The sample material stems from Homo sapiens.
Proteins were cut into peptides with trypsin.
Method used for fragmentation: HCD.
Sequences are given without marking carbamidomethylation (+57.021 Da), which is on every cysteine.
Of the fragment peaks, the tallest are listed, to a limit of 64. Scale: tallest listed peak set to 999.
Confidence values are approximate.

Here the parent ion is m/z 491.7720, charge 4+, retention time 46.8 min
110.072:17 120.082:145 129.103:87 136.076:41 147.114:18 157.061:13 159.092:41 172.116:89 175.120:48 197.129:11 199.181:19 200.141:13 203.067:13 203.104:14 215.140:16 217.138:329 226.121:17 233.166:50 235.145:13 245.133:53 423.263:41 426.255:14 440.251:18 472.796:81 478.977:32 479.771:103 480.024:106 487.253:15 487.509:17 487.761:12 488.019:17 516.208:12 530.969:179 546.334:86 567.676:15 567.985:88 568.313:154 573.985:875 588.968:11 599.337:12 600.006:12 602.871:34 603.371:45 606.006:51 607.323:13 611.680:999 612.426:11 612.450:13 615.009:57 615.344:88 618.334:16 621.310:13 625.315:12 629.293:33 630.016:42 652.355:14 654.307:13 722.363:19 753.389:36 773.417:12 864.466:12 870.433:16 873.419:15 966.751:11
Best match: MLEDRDLFVMRLKAAR (confident)
Modified residues: none | Share of listed intensity explained: 65% | Bonds covered: 8 of 15 | Protein: Eukaryotic translation initiation factor 3 subunit A (EIF3A, Q14152) | Location: 753-768 | Taxon: Homo sapiens | Neutral mass: 1963.059 Da | Order taken from the database: D4-D6, M10-A15
Annotated peaks:
110.072 17 n/a
120.082 145 immonium F
129.103 87 n/a
136.076 41 n/a
147.114 18 n/a
157.061 13 n/a
159.092 41 n/a
172.116 89 n/a
175.120 48 y1
197.129 11 n/a
199.181 19 n/a
200.141 13 KA internal
203.067 13 n/a
203.104 14 n/a
215.140 16 n/a
217.138 329 a2
226.121 17 n/a
233.166 50 n/a
235.145 13 n/a
245.133 53 b2
423.263 41 y7²⁺
426.255 14 n/a
440.251 18 n/a
472.796 81 y8²⁺
478.977 32 n/a
479.771 103 n/a
480.024 106 n/a
487.253 15 n/a
487.509 17 n/a
487.761 12 n/a
488.019 17 n/a
516.208 12 EDRD internal
530.969 179 y13³⁺
546.334 86 y9²⁺
567.676 15 n/a
567.985 88 n/a
568.313 154 n/a
573.985 875 y14³⁺
588.968 11 n/a
599.337 12 n/a
600.006 12 n/a
602.871 34 y10²⁺
603.371 45 y10²⁺ isotope
606.006 51 n/a
607.323 13 n/a
611.680 999 y15³⁺
612.426 11 n/a
612.450 13 n/a
615.009 57 n/a
615.344 88 n/a
618.334 16 n/a
621.310 13 n/a
625.315 12 n/a
629.293 33 n/a
630.016 42 n/a
652.355 14 n/a
654.307 13 n/a
722.363 19 n/a
753.389 36 n/a
773.417 12 n/a
864.466 12 n/a
870.433 16 n/a
873.419 15 b7
966.751 11 n/a